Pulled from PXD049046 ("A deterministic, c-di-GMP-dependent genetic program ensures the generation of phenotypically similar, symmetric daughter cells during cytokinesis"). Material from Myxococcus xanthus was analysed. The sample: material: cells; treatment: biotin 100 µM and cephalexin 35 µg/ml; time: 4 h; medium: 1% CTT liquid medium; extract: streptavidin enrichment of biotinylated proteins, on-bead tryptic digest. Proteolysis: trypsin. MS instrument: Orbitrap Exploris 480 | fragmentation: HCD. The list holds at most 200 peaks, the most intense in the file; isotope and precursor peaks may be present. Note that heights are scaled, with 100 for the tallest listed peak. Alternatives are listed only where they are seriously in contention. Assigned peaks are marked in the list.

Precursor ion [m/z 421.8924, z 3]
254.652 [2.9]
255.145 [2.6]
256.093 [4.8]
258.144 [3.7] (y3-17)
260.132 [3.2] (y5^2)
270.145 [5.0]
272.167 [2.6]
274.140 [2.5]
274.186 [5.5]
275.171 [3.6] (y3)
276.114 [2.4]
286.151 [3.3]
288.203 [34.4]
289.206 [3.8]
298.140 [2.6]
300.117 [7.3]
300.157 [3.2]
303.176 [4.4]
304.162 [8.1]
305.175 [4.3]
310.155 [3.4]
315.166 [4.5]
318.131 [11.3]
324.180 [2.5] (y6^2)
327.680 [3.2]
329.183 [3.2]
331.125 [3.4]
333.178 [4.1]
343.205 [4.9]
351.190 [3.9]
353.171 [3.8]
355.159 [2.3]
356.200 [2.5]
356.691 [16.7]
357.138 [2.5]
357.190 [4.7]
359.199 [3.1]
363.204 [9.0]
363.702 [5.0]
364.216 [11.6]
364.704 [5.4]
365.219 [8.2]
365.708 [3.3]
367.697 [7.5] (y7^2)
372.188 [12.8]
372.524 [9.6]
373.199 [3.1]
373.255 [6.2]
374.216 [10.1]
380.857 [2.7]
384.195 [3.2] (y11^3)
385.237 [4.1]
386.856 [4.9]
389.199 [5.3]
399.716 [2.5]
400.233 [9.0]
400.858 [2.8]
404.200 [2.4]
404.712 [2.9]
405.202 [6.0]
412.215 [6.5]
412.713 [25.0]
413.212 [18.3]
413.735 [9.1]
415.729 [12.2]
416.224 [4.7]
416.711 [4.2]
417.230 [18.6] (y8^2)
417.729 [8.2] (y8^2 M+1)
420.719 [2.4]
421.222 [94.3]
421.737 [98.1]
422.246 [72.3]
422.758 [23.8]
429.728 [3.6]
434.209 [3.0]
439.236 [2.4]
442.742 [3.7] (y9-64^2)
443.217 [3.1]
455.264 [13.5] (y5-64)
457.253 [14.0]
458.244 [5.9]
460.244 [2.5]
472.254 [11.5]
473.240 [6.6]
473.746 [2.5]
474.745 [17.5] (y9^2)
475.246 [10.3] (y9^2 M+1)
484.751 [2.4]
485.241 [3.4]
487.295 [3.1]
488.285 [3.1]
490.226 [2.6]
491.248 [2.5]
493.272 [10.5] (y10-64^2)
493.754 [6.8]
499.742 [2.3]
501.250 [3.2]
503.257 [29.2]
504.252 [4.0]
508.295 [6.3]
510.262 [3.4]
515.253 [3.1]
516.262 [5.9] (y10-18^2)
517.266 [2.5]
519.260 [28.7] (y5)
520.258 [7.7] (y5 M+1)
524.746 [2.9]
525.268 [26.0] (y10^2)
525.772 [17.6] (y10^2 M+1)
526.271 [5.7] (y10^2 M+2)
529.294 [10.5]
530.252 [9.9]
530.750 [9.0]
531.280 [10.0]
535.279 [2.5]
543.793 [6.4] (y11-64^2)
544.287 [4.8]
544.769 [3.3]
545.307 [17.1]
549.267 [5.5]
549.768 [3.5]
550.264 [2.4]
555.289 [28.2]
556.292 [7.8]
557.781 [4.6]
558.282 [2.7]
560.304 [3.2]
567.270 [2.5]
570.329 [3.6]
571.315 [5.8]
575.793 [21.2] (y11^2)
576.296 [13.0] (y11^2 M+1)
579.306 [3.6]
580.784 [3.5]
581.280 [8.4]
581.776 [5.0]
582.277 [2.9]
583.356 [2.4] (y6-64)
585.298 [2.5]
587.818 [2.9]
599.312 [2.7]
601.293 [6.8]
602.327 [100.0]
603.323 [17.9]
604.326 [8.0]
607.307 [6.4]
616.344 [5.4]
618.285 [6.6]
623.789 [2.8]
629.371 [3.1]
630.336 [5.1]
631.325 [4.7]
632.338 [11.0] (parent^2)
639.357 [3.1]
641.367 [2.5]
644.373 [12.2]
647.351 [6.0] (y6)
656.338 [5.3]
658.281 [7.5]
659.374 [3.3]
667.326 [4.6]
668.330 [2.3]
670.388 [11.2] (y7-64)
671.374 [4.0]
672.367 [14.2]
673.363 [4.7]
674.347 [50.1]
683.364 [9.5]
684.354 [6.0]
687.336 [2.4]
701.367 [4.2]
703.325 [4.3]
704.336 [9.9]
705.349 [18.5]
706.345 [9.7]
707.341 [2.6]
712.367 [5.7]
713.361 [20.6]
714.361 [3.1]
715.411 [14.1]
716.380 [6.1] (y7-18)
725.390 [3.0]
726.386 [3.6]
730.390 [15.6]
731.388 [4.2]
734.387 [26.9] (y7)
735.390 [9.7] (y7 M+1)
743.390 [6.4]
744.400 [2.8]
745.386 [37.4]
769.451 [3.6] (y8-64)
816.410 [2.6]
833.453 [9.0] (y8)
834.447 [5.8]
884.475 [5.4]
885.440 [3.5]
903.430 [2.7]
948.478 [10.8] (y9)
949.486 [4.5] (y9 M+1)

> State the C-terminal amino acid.
Lysine, symbol K.

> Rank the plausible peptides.
ITTDVSKPM[Oxidation]AGK
P(correct): 99%
Alternative assignments: none
Probably co-isolated: VAEGDVVR (2+, m/z 422.73): y2 274.186, b3 300.157, y3 373.255, y4 488.285, y5 545.307, y6 674.347, y7 745.386